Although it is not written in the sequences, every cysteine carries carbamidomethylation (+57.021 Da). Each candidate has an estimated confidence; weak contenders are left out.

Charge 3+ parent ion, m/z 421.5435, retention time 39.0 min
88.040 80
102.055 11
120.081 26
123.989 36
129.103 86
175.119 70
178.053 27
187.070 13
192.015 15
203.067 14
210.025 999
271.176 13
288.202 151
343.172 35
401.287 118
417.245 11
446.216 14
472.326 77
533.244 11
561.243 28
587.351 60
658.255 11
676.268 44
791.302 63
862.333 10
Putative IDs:
- RMGESDDAILR (prob. 99%)
PTMs: none; Formula: C50H87N17O19S; Theoretical neutral mass: 1261.6085 Da; Backbone bonds with an ion: 6 of 10; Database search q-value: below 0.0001; Neutral mass: 1261.609 Da
Fragment assignments: immonium D = 88.040; immonium E = 102.055; y1 = 175.119; y2-NH3 = 271.176; y2 = 288.202; y3 = 401.287; y4 = 472.326; b5 = 561.243; y5 = 587.351; b6-H2O = 658.255; b6 = 676.268; b7 = 791.302; b8 = 862.333

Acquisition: This one is from Caenorhabditis elegans. The study asks whether mild iron depletion, through frataxin silencing or the iron chelator bipyridine, protects C. elegans against hypoxia-, age- and proteotoxicity-induced neuromuscular decline, possibly by counteracting ferroptosis. Proteomics of worm lysates was used to examine the mechanism. The digestion used trypsin. MS instrument: Q Exactive.